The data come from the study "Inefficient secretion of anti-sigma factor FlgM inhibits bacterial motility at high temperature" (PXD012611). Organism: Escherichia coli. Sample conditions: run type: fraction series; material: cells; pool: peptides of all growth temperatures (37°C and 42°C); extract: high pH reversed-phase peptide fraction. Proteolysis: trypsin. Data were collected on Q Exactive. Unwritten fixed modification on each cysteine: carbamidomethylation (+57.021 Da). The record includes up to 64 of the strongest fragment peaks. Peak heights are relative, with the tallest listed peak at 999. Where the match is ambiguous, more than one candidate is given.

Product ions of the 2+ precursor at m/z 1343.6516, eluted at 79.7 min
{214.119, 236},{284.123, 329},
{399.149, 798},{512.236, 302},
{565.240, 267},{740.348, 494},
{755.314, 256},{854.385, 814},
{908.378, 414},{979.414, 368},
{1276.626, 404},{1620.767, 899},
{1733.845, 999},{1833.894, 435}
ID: VNPADDIEVINTELALADLDTCER
Confidence: highly likely
Lower-ranked matches: none in contention
Calculated mass: 2685.2803 Da | Error: +3.1 ppm | From protein: Ribosome-binding ATPase YchF (ychF, P0ABU3) | Organism: Escherichia coli
Labelled peaks:
y4 565.24
y7 908.38
y8 979.41
y11 1276.63
y14 1620.77
y15 1733.85
b2 214.12
b8 854.39
internal PAD 284.12
internal PADD 399.15
internal PADDI 512.24